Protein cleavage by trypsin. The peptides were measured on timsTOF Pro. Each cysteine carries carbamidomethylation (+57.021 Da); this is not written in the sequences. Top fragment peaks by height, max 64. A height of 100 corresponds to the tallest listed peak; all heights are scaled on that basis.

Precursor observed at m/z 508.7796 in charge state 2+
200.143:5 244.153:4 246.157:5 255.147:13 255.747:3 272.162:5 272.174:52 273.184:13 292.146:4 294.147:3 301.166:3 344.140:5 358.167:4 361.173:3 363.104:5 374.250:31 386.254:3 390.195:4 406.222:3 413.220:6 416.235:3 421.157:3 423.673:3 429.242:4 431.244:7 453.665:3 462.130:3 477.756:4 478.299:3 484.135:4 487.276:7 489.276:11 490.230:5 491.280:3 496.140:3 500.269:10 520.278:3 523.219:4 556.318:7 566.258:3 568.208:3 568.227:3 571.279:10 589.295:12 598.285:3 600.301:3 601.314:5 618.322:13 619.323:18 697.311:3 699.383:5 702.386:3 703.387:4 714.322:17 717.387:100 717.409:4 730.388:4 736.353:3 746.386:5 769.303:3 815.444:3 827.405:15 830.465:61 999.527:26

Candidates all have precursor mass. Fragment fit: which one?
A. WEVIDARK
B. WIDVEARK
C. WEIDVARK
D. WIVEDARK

Answer: D (WIVEDARK).

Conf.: 99%
Annotation: 272.174 -> a2, 374.250 -> y3, 489.276 -> y4, 500.269 -> p-NH3++, 618.322 -> y5, 699.383 -> y6-H2O, 717.387 -> y6, 830.465 -> y7